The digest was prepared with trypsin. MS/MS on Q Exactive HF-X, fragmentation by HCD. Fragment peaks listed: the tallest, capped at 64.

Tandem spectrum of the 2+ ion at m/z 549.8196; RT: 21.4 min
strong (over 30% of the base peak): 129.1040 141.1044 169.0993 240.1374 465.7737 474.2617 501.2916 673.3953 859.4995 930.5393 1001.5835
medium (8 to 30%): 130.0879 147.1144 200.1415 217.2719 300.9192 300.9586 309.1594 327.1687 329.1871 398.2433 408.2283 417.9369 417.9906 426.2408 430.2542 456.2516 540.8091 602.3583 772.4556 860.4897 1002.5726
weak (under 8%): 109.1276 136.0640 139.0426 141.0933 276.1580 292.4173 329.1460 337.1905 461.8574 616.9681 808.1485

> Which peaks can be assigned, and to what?
y1 147.11, y2 276.16, y4 474.26, y5 602.36, y6 673.40, y8 859.50, y8++ 430.25, y9 930.54, y9++ 465.77, y10 1001.58, y10++ 501.29, b2 169.10, b3 240.14, b4 327.17, b5 426.24, y1-H2O 129.10, y1-NH3 130.09, y4-H2O 456.25, b4-H2O 309.16, b5-H2O 408.23, a2 141.10, a5 398.24, precursor-H2O++ 540.81, int. AK 200.14, int. AASV 329.19

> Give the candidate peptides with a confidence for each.
PAASVAKPTEK (0.99)

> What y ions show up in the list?
y1, y2, y4, y5, y6, y8, y9 and y10.